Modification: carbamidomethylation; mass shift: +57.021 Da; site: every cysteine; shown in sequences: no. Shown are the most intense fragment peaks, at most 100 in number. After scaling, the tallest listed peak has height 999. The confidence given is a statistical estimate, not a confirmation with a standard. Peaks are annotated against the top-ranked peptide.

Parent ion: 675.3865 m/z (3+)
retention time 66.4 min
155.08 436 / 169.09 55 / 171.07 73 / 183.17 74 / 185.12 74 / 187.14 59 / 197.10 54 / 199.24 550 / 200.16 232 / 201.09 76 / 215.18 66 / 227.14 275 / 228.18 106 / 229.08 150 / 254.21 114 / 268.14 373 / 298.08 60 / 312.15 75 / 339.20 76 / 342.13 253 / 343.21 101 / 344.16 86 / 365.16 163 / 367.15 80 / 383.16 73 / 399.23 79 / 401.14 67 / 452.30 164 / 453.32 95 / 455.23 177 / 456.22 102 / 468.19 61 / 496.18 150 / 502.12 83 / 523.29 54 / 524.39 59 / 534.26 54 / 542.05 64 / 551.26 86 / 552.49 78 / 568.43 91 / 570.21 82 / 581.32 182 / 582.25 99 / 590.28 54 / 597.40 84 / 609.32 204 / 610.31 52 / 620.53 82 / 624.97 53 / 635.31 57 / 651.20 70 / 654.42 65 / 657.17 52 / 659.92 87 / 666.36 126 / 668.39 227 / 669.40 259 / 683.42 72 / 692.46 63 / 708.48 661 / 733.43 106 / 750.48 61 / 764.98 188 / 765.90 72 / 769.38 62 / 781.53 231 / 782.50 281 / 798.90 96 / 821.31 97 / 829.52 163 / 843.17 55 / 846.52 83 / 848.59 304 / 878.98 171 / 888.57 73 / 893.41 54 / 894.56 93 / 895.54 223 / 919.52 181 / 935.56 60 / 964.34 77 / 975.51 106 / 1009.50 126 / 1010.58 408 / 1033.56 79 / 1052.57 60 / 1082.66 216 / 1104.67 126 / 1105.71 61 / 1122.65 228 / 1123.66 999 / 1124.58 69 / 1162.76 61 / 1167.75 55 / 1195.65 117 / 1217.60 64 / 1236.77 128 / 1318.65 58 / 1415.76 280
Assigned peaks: 254.21 = y2 +VK[+8.0142], 383.16 = y3 +E, 597.40 = y5 +VD, 733.43 = y6 +K[+8.0142], 846.52 = y7 +L, 975.51 = y8 +E, 1104.67 = y9 +E, 1217.60 = y10 +L, 1318.65 = y11 +T, 659.92 = y11 2+, 1415.76 = y12 +P, 708.48 = y12 2+, 764.98 = y13 2+ +L, 878.98 = y15 2+ +VE, 268.14 = b3 +PGI, 367.15 = b4 +V, 496.18 = b5 +E, 365.16 = y3-H2O, 339.20 = a4, 155.08 = y1 or b2, 609.32 = b6 or y10 2+, 829.52 = y14 2+ or y7-NH3, 669.40 = p-H2O 3+, 1105.71 = y9 13C
Assignment: PGIVELPTLEELK[+8.0142]VDEVK[+8.0142] 99%
Elemental formula: C79[13C]12H154N16[15N]4O30
Error: -2.3 ppm
Matched intensity: 30%
Backbone bonds with an ion: 13 of 17
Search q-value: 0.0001
Protein match: NADH dehydrogenase [ubiquinone] 1 alpha subcomplex subunit 8 (NDUFA8, P51970)
Location: 2-19
Measured neutral mass: 2023.138 Da

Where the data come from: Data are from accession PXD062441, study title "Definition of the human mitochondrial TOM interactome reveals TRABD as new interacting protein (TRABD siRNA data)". Species sampled: Homo sapiens. Recorded for this sample: strain: HEK293 Flp-In T-REx; material: whole cell lysate; medium: SILAC DMEM high glucose with 10% dialyzed FBS; time: 72 h after siRNA transfection; silac mix: TRABD siRNA versus non-targeting siRNA. Digestion was done with trypsin. Mass spectrometer: Orbitrap Ascend. Fragmentation method: HCD. Fragment m/z values are accurate only to about 0.5.